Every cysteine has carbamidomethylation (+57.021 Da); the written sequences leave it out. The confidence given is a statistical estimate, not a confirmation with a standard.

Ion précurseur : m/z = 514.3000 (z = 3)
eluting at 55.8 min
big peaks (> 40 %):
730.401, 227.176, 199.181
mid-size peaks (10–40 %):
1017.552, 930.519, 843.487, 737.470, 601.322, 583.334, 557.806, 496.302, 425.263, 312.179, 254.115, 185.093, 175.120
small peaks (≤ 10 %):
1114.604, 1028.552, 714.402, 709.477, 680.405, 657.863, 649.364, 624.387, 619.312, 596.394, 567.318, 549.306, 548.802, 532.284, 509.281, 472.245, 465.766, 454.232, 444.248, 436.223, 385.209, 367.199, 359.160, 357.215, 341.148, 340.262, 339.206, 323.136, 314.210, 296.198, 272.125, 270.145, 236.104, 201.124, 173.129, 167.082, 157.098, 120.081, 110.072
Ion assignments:
H immonium 110.072
F immonium 120.081
SP-CO internal 157.098
SP-H2O internal 167.082
LS-CO internal 173.129
y1 175.120
SP internal 185.093
a2 199.181
LS internal 201.124
b2 227.176
SPS-H2O internal 254.115
SPS internal 272.125
LLS-H2O internal 296.198
y2 312.179
LLS internal 314.210
b3 340.262
SPSS internal 359.160
LSPS internal 385.209
y3 425.263
y8^2+ 465.766
y4 496.302
y9^2+ 509.281
y10-H2O^2+ 548.802
y10^2+ 557.806
y5 583.334
y11^2+ 601.322
PSSLFS internal 619.312
y12^2+ 657.863
b7-H2O 680.405
y13^2+ 714.402
y6 730.401
y7 843.487
y8 930.519
y9 1017.552
y10 1114.604
Candidate sequences:
1. LLLSPSSLFSALHR, 50%
2. ILLSPSSLFSALHR, 50%
Leucine and isoleucine cannot be told apart here.

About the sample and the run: organism=Homo sapiens. The fragmentation method was HCD.